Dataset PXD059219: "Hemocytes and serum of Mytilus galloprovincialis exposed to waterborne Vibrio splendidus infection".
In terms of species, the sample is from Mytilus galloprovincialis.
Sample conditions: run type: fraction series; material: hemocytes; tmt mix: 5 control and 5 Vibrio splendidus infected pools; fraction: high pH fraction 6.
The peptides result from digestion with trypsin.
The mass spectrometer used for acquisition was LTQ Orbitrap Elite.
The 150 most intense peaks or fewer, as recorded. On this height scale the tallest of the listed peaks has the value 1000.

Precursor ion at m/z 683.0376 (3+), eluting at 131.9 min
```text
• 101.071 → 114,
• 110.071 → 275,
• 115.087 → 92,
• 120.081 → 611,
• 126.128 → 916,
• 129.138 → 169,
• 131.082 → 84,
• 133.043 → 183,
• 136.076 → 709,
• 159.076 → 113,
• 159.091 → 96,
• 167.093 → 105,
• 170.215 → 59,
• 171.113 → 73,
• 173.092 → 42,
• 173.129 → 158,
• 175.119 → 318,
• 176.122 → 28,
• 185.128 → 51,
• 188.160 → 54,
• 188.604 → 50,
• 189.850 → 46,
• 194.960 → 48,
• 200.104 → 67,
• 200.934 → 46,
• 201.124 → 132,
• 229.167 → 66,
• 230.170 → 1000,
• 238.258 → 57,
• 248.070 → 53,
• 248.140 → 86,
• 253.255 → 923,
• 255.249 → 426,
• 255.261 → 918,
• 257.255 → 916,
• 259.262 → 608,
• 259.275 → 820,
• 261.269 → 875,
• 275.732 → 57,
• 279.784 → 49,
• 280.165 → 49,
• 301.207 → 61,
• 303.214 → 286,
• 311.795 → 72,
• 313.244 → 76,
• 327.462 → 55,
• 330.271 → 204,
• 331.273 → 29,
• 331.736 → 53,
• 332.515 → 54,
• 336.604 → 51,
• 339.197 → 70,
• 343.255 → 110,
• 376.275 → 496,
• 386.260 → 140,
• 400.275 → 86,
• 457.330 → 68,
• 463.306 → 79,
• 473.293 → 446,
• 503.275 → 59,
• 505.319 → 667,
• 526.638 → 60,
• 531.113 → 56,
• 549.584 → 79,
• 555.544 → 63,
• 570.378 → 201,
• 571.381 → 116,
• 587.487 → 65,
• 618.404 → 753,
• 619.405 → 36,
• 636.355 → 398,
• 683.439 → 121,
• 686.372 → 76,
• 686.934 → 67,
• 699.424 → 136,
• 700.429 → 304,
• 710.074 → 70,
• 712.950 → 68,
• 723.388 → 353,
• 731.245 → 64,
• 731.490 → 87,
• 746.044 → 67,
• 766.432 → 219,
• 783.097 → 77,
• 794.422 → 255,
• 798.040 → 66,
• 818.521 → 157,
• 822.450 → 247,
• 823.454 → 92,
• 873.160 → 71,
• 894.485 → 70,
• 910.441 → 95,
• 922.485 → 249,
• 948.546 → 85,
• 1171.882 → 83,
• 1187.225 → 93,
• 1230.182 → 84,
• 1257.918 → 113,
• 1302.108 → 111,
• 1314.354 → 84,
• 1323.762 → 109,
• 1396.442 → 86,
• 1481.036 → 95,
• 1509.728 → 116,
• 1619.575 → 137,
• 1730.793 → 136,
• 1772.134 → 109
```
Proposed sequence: DK(+229.16)YSAQFC(+57.02)SLLEK(+229.16)
Estimated probability: 0.99
Chemical formula: C86[13C]8H149N19[15N]2O27S | Intensity explained: 38% | From protein: non-specific serine/threonine protein kinase (MGAL_10B009719, A0A8B6DTD9) | Taxon: Mytilus galloprovincialis | Residues the ladder does not order: D1-K2, F7-C8
Peak labels: 101.071 is imm Q, 120.081 is imm F, 126.128 is reporter ion, 129.138 is reporter ion, 133.043 is imm C(cam), 136.076 is imm Y, 230.170 is whole tag, 376.275 is y1, 473.293 is b2, 505.319 is y2, 618.404 is y3, 619.405 is y3 isotope, 636.355 is b3, 723.388 is b4, 731.490 is y4, 766.432 is a5, 794.422 is b5, 818.521 is y5, 894.485 is a6, 922.485 is b6